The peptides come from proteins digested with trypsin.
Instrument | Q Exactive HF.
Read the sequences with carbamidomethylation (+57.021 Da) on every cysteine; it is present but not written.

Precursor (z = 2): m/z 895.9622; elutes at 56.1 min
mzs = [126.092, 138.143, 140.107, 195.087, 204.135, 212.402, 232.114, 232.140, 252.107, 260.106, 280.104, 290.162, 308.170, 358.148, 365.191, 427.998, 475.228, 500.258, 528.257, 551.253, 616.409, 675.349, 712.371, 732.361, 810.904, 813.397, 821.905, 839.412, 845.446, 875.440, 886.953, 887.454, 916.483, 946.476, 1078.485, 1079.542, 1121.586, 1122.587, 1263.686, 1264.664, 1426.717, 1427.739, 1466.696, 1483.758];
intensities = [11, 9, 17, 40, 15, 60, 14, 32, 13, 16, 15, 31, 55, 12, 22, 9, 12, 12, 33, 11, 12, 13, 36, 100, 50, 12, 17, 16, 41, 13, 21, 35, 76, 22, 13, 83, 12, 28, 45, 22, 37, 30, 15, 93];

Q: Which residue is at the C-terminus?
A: R, that is, arginine.

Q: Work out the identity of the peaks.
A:
ion	m/z
GH internal	195.087
y2+	232.140
GHG internal	252.107
b3-H2O+	290.162
b3+	308.170
HGY internal	358.148
b4+	365.191
y4+	475.228
a5+	500.258
b5+	528.257
y6+	675.349
b6+	712.371
y7+	732.361
y14++	810.904
y15++	839.412
y8+	845.446
b7+	875.440
precursor-H2O++	886.953
precursor-NH3++	887.454
y9+	916.483
b8+	946.476
y10+	1079.542
y11+	1263.686
y12+	1426.717
y13+	1483.758

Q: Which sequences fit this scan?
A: {"IGHGYK[Propionyl]YAIGSLNEGR": 0.90}